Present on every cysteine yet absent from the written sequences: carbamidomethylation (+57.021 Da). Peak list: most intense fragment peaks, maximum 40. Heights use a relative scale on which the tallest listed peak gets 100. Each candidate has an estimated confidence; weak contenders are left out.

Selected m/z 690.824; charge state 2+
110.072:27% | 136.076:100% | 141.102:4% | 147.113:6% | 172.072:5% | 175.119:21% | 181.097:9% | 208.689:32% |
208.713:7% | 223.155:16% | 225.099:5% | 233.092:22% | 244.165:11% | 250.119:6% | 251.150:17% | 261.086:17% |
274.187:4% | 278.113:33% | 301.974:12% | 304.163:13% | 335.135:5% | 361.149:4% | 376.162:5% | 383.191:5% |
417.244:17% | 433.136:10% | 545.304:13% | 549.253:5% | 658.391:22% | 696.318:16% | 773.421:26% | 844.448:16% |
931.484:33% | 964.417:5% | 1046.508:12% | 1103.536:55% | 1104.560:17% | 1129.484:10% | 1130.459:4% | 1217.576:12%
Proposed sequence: YNGDSADLQLER - near certain
Modifications: none | Elemental formula: C57H89N17O23 | Calculated mass: 1379.6317 Da | Matched intensity: 64% | Cleavages seen: 11 of 11 | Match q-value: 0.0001 | Observed mass: 1379.633 Da
Annotated peaks:
136.08  imm Y
172.07  internal NG
175.12  y1
250.12  a2
261.09  b2-NH3
278.11  b2
304.16  y2
335.14  b3
417.24  y3
433.14  b4-NH3
545.30  y4
658.39  y5
773.42  y6
844.45  y7
931.48  y8
964.42  b9
1046.51  y9
1103.54  y10
1217.58  y11

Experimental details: Taxonomy: Arabidopsis thaliana. The sample: strain: Columbia-0; genotype: wild type. Cleaved with trypsin. The spectra come from Q Exactive HF, and fragmentation was by HCD.